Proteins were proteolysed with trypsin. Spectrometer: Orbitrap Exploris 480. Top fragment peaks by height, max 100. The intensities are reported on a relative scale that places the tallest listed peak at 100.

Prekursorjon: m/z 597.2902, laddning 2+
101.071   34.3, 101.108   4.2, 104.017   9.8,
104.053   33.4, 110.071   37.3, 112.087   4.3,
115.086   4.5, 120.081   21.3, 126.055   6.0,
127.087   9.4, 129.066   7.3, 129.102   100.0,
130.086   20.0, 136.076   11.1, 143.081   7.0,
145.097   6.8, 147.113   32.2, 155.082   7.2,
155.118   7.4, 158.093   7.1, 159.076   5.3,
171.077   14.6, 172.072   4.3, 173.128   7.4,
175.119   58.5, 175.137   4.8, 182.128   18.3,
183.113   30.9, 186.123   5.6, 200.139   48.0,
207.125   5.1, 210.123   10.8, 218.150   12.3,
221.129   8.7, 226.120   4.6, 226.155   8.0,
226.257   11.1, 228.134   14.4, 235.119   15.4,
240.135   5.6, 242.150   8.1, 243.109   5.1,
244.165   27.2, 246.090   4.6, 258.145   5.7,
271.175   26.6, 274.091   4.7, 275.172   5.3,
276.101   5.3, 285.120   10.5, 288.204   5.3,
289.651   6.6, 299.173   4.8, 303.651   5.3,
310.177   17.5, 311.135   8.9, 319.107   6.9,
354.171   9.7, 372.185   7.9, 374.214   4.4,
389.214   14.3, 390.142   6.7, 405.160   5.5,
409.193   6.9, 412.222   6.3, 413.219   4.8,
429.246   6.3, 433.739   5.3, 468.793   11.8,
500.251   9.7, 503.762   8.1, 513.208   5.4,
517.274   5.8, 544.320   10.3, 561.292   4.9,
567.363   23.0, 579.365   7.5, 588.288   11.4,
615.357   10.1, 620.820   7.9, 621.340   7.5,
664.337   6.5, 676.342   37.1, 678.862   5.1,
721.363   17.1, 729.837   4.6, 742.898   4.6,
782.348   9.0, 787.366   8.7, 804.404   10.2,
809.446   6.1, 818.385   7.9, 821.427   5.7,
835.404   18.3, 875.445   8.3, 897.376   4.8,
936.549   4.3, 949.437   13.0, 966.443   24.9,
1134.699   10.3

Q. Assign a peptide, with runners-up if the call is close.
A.
  QVMNGFQNQK (confidence 0.99)

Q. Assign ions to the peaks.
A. 101.071 = a1+, 101.108 = immonium K, 104.053 = immonium M, 120.081 = immonium F, 129.102 = y1-H2O+, 130.086 = y1-NH3+, 147.113 = y1+, 200.139 = a2+, 210.123 = b2-H2O+, 228.134 = b2+, 258.145 = y2-NH3+, 275.172 = y2+, 372.185 = y3-NH3+, 389.214 = y3+, 500.251 = y4-NH3+, 513.208 = b5-NH3+, 517.274 = y4+, 588.288 = precursor-H2O++, 664.337 = y5+, 721.363 = y6+, 818.385 = y7-NH3+, 835.404 = y7+, 966.443 = y8+

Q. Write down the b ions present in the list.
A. b2.

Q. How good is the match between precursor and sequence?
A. By calculation the m/z is 597.2902, which means an error of 0.0 ppm.